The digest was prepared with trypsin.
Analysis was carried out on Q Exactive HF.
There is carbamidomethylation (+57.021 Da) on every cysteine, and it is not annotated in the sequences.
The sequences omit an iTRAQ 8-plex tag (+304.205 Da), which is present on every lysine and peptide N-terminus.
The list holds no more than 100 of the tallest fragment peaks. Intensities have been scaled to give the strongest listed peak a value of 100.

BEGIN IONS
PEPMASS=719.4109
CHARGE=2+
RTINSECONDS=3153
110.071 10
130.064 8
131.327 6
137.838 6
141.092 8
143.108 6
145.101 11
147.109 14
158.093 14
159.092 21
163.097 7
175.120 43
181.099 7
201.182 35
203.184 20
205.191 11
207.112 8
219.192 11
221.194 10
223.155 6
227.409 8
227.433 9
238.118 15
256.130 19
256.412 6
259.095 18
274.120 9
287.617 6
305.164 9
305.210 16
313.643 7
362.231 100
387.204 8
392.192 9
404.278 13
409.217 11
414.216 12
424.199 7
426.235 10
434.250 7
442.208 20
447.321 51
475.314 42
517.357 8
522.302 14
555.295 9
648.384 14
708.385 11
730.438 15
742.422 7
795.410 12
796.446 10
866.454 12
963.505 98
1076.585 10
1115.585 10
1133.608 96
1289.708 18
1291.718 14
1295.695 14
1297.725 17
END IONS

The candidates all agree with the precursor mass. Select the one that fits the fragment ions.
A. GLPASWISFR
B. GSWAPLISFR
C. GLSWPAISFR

Answer: A

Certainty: confident, 99%
What each peak is: 362.231 is b1, 963.505 is y8, 447.321 is a2, 175.120 is y1, 475.314 is b2, 159.092 is imm. W, 442.208 is internal PASW, 256.130 is internal PAS, 305.210 is cleaved tag, 238.118 is internal PAS-18, 730.438 is b5, 522.302 is y4, 158.093 is y1-17, 795.410 is y6, 866.454 is y7, 708.385 is y5, 409.217 is y3, 1076.585 is y9, 274.120 is internal SW, 555.295 is internal PASWI, 392.192 is y3-17, 305.164 is y2-17, 387.204 is internal SWI